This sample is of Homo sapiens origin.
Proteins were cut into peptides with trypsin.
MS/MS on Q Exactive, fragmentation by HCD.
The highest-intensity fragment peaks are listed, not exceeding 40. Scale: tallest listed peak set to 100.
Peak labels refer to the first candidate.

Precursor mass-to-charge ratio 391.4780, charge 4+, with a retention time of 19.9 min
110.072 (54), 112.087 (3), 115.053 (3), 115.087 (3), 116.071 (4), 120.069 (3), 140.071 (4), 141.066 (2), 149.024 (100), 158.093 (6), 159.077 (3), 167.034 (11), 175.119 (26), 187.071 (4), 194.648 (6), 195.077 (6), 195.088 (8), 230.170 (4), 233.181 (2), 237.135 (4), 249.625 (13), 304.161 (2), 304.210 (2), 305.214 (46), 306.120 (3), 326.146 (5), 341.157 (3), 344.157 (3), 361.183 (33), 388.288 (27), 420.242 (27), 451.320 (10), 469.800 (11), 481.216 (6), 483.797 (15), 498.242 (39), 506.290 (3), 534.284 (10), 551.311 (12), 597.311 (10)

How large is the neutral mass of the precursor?
The m/z less the proton mass (1.00728), all multiplied by 4, is 1561.883 Da.

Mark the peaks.
imm(H) = 110.072 | imm(R-NH3) = 112.087 | y1-NH3 = 158.093 | int GE-CO = 159.077 | y1 = 175.119 | int GE = 187.071 | int HG = 195.088 | int VH = 237.135 | y4^2 = 249.625 | y2 = 304.161 | intact tag = 305.214 | y3-NH3 = 344.157 | y3 = 361.183 | b1 = 420.242 | y4-NH3 = 481.216 | b3^2 = 483.797 | y4 = 498.242 | a2 = 506.290 | b2 = 534.284 | y5 = 597.311

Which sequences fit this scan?
* (tmtpro)-DNK(tmtpro)VHGER, probability 99%